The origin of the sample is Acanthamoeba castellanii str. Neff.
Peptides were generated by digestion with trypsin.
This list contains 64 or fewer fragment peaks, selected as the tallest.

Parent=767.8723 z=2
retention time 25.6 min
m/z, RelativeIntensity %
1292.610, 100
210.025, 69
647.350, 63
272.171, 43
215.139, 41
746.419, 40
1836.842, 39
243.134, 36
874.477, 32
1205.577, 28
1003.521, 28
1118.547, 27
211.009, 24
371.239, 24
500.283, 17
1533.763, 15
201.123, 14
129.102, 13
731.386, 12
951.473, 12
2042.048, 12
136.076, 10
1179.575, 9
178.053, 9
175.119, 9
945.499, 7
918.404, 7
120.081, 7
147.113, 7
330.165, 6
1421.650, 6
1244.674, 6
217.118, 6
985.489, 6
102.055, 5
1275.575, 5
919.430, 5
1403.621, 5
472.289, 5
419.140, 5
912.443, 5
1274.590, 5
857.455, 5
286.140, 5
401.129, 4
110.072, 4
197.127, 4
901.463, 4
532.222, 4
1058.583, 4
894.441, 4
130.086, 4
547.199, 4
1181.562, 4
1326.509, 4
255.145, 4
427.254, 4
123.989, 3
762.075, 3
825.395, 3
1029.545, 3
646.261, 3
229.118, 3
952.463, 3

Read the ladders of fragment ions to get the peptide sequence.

The precursor, m/z 767.8723 with charge state 2+, has neutral mass 1533.730 Da.

y series, C-terminal end first, starting from the mass of water plus a proton (19.018):
y1 175.119: +156.101 = R
y2 272.171: +97.052 = P
y3 371.239: +99.068 = V
y4 500.283: +129.044 = E
y5 647.350: +147.067 = F
y6 746.419: +99.069 = V
y7 874.477: +128.058 = Q
y8 1003.521: +129.044 = E
y9 1118.547: +115.026 = D
y10 1205.577: +87.030 = S
y11 1292.610: +87.033 = S
y12 1421.650: +129.040 = E
The last y ion falls 113.09 short of MH+, which corresponds to L/I

For the b series, read from the N-terminus and start from a proton (1.007):
b2 243.134: +242.127 = maybe E + L/I, or K + N; order not shown
b3 330.165: +87.031 = S
b5 532.222: +202.057 = maybe D + S; order not shown

Sequence matched: LESSDEQVFEVPR (theoretical mass 1533.731 Da). Telling L from I takes more than these masses.

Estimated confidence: 99%
Peaks accounted for: {"102.055": "immonium E", "120.081": "immonium F", "175.119": "y1", "197.127": "internal VP", "201.123": "internal EV-CO", "215.139": "a2", "229.118": "internal EV", "243.134": "b2", "255.145": "y2-NH3", "272.171": "y2", "330.165": "b3", "371.239": "y3", "419.140": "internal ESSD", "500.283": "y4", "532.222": "b5", "647.350": "y5", "746.419": "y6", "857.455": "y7-NH3", "874.477": "y7", "1003.521": "y8", "1118.547": "y9", "1205.577": "y10", "1274.590": "y11-H2O", "1275.575": "y11-NH3", "1292.610": "y11", "1421.650": "y12"}